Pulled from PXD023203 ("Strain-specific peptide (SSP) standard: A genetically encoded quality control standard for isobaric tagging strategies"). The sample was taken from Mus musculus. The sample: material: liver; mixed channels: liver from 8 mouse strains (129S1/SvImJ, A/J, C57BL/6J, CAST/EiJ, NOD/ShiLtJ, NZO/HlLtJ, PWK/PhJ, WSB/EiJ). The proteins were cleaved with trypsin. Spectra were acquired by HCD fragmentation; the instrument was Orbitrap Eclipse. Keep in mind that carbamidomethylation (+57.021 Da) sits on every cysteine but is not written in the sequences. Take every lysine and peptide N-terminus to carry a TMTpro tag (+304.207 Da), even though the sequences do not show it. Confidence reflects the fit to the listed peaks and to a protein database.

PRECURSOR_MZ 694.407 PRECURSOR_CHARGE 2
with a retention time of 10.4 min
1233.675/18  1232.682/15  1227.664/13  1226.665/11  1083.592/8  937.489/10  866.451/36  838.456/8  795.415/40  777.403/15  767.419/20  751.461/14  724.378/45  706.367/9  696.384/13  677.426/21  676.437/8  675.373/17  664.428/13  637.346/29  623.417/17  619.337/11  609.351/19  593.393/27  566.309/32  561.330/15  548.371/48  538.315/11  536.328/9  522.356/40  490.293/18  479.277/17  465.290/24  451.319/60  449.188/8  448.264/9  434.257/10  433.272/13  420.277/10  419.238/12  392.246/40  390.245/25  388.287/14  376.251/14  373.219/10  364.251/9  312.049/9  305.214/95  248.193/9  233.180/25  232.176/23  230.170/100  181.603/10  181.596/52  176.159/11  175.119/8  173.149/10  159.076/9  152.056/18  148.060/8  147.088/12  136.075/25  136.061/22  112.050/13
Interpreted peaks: cleaved tag at 305.21, a1 at 364.25, b1 at 392.25, y1 at 451.32, b2 at 479.28, y2 at 522.36, a3 at 538.32, b3 at 566.31, y3 at 593.39, a4 at 609.35, b4-H2O at 619.34, b4 at 637.35, y4 at 664.43, a5 at 696.38, b5-H2O at 706.37, b5 at 724.38, y5 at 751.46, a6 at 767.42, b6-H2O at 777.40, b6 at 795.42, a7 at 838.46, b7 at 866.45, b8 at 937.49
Ranked matches:
1. SSSASAAAK	secure
Modified residues: only the fixed ones
Chemical formula: C46[13C]14H104N12[15N]4O20
Matched intensity: 46%
Cleavages seen: 8 of 8
Protein's organism: Mus musculus
Neutral mass: 1386.799 Da
Residues whose order the peaks leave open: none